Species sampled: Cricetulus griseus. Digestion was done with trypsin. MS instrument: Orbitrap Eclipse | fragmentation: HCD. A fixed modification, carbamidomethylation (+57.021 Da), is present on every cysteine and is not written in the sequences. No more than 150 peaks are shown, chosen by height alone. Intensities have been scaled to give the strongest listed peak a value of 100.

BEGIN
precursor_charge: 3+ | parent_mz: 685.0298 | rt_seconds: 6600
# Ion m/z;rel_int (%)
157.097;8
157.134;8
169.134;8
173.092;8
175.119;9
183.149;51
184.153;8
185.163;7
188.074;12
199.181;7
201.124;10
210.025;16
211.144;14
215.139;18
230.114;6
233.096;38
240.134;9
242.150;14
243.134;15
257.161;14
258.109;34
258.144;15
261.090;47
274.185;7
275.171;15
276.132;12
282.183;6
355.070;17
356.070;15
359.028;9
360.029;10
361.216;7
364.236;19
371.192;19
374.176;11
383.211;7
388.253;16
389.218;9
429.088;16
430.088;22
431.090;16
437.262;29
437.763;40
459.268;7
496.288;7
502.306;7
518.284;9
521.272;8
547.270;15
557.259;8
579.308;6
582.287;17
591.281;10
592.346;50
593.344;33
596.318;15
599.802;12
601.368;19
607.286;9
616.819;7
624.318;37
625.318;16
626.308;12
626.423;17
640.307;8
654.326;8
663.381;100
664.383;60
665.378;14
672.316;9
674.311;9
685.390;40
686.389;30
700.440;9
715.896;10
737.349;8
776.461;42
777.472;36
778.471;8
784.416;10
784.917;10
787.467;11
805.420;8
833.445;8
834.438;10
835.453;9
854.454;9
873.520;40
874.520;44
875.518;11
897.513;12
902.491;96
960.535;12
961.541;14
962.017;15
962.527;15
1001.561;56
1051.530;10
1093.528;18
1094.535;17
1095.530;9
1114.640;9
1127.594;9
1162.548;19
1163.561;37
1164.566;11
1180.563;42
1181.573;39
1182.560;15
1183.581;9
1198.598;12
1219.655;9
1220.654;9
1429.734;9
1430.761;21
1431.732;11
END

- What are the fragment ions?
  {"233.096": "a(2)", "242.150": "int. IAG", "257.161": "y(2)-H2O", "258.144": "y(2)-NH3", "261.090": "b(2)", "275.171": "y(2)", "276.132": "int. AGF", "282.183": "int. PIA", "364.236": "int. LLH", "374.176": "b(3)", "388.253": "y(3)", "389.218": "int. FLQ", "437.262": "y(8) 2+", "547.270": "b(10) 2+", "557.259": "int. PLGSDS", "592.346": "y(5)", "593.344": "y(5) isotope", "596.318": "a(5)", "624.318": "b(5)", "625.318": "b(5) isotope", "663.381": "y(6)", "664.383": "y(6) isotope", "776.461": "y(7)", "777.472": "y(7) isotope", "778.471": "y(7) 2nd isotope", "834.438": "b(7)", "873.520": "y(8)", "874.520": "y(8) isotope", "875.518": "y(8) 2nd isotope", "960.535": "y(9)", "961.541": "y(9) isotope", "1093.528": "b(10)", "1094.535": "b(10) isotope", "1095.530": "b(10) 2nd isotope", "1162.548": "b(11)-H2O", "1180.563": "b(11)", "1181.573": "b(11) isotope"}

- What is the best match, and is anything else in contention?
  MELLHPLGSDSPIAGFLQK
Confidence: 99%

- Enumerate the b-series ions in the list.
  b2, b3, b5, b7, b10 and b11.

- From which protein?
  Methylmalonyl-CoA epimerase, mitochondrial (Mcee, A0A9J7FMS7), residues 112 to 130; number of other genes with the same peptide: 1.

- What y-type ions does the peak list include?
  y2, y3, y5, y6, y7, y8 and y9.